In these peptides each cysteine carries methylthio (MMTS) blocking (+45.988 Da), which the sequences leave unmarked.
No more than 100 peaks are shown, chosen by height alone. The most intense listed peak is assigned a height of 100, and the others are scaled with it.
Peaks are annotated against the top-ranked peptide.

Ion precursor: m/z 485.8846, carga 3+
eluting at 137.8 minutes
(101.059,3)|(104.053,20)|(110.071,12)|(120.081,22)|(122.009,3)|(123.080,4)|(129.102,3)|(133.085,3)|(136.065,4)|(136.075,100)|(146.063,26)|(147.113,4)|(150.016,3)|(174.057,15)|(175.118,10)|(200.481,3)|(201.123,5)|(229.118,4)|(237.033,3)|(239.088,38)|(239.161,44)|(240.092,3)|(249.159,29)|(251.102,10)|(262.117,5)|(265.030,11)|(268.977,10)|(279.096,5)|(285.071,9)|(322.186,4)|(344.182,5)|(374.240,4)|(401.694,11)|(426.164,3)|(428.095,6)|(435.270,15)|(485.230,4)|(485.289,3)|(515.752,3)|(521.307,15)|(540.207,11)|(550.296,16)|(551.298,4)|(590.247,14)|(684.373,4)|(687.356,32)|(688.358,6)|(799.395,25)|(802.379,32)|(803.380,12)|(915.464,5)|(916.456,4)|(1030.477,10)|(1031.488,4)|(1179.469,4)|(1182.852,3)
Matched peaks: 175.118 = y1 +R, 322.186 = y2 +F, 435.270 = y3 +L, 550.296 = y4 +D, 687.356 = y5 +H, 344.182 = y5^2+, 802.379 = y6 +D, 401.694 = y6^2+, 915.464 = y7 +I, 515.752 = y8^2+ +D, 590.247 = y9^2+ +C, 249.159 = a2, 201.123 = internal DI-28, 229.118 = internal DI, 237.033 = internal CD-28, 265.030 = internal CD, 428.095 = internal YCD, 110.071 = imm. H, 120.081 = imm. F, 136.075 = imm. Y, 551.298 = y4 13C, 688.358 = y5 13C, 803.380 = y6 13C
Assignment: LYCDIDHDLFR (0.99)
Elemental formula: C64H94N16O19S2; Theoretical neutral mass: 1454.6323 Da; Matched intensity: 54%; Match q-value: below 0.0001; Source protein: Mannosyltransferase KTR6 (KTR6, P54070); Location: 257-267; Order not fixed by the main ion series: L1-Y2

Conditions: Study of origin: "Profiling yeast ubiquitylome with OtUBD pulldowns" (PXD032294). Sample species: Saccharomyces cerevisiae. Recorded for this sample: material: whole cell lysate, affinity pulldown eluate; medium: YPD; time: mid-exponential phase. The proteins had been digested by trypsin. Note that the instrument was Q Exactive.